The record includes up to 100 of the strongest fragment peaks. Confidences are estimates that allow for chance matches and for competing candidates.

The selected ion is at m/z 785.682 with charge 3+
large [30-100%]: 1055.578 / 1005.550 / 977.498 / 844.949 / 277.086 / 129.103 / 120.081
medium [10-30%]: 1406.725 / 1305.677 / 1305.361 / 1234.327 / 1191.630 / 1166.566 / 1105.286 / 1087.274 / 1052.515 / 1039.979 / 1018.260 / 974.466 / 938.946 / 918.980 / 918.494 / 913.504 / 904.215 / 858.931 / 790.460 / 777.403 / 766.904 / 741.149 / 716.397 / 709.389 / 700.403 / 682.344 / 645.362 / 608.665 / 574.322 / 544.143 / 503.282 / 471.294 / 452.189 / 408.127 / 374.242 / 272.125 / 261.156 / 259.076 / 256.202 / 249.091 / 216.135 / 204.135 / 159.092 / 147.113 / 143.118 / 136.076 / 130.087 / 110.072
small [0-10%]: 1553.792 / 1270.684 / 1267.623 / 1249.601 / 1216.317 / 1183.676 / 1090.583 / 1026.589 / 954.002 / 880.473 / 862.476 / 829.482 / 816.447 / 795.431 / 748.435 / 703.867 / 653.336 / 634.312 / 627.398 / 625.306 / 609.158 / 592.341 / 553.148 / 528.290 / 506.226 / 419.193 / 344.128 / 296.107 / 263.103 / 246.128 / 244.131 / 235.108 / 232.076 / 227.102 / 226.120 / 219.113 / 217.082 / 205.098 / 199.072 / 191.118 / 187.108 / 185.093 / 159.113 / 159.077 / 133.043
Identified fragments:
y1 147.113
y2 204.135
y3(2+) 159.113
y4 374.242
y5 471.294
y6 627.398
y7 790.460
y9 1005.550
y9(2+) 503.282
y10 1191.630
y11 1305.677
y11(2+) 653.336
y12 1406.725
y12(2+) 703.867
y13 1553.792
y13(2+) 777.403
y14(2+) 858.931
y15(2+) 938.946
y16(2+) 974.466
y17(2+) 1039.979
b2 277.086
b3 408.127
y1-H2O 129.103
y1-NH3 130.087
y2-NH3 187.108
b2-H2O 259.076
b3-CH4SO 344.128
a2 249.091
imm F 120.081
imm C(cam) 133.043
imm Y 136.076
imm W 159.092
Best match: M[+15.9949]EMAC[+57.0215]YFTNWSQYRPGIGK
Confidence in the match: near certain
Close rivals: nothing close
Cleavages seen: 16 of 18
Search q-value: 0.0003
Protein: Chitinase, acidic.3 isoform X1 (chia.3, A0AC58GPZ0)
Protein positions: 21-39
Organism: Danio rerio
Specificity: one end was not made by the enzyme

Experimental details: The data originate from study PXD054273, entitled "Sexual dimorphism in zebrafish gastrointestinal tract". Sample origin: Danio rerio. Experimental condition: material: gastrointestinal tract. The sample was digested using trypsin. MS instrument: Q Exactive HF | fragmentation: HCD.